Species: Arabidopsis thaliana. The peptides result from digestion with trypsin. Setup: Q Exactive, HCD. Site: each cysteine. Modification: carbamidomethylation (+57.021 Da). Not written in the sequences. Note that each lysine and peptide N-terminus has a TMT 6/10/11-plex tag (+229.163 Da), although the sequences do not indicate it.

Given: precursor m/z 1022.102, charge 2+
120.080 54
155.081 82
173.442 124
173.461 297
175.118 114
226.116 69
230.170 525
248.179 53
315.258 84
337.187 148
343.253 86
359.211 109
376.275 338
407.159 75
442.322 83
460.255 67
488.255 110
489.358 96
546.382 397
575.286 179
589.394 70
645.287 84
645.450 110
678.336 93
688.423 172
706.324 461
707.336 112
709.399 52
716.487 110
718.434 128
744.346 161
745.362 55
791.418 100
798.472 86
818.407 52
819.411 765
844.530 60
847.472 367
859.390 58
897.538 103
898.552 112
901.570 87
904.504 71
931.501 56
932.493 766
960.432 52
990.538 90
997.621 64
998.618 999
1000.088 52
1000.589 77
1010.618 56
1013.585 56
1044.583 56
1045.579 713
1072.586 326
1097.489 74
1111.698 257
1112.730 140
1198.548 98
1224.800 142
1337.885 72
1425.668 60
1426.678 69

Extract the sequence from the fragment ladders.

Since the precursor at m/z 1022.102 has charge 2+, its neutral mass is 2042.189 Da.

For the y series, read from the C-terminus and start from water plus a proton (19.018):
y1 376.275: +357.257 = K(+229.16)
y2 489.358: +113.083 = L/I
y3 546.382: +57.024 = G
y4 645.450: +99.068 = V
y5 716.487: +71.037 = A
y7 901.570: +185.083 = a gap that fits A + N, or G + Q (order open)
y8 998.618: +97.048 = P
y9 1111.698: +113.080 = L/I
y10 1224.800: +113.102 = L/I
y11 1337.885: +113.085 = L/I
Gap between the last y ion and the whole peptide (MH+): 705.31 = a stretch of undetermined residues

The b series goes from the N-terminus, and its starting value is a proton (1.007):
b1 359.211: +358.204 = E with the terminal +229.16
b2 488.255: +129.044 = E
b3 575.286: +87.031 = S
b4 706.324: +131.038 = M
b5 819.411: +113.087 = L/I
b6 932.493: +113.082 = L/I
b7 1045.579: +113.086 = L/I

Together the steps give EESMLLLP<gap 185.083>AVGLK, with each open stretch written as its mass. I and L are not distinguished.

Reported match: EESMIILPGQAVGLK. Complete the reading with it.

185.083 Da is GQ, whose residues add up to 185.080.
Total: 2042.185 Da calculated, 2042.189 Da from the precursor.

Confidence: confident
Peak assignments: 376.275 (y1 +K); 489.358 (y2 +L); 546.382 (y3 +G); 645.450 (y4 +V); 716.487 (y5 +A); 901.570 (y7 +GQ); 998.618 (y8 +P); 1111.698 (y9 +L); 1224.800 (y10 +I); 1337.885 (y11 +I); 359.211 (b1 +E); 488.255 (b2 +E); 575.286 (b3 +S); 706.324 (b4 +M); 819.411 (b5 +I); 932.493 (b6 +I); 1045.579 (b7 +L); 460.255 (a2); 678.336 (a4); 791.418 (a5); 904.504 (a6); 1013.585 (precursor-NH3^2); 155.081 (PG internal); 230.170 (intact tag)
Likely co-fragmented peptide: IVFEEPQPGVTIVNLTHTDVPEEDR (3+), giving 175.118 (y1); 442.322 (b2); 589.394 (b3); 645.287 (y5); 718.434 (b4); 847.472 (b5); 960.432 (y8); 1072.586 (b7); 1097.489 (y9); 1425.668 (y12)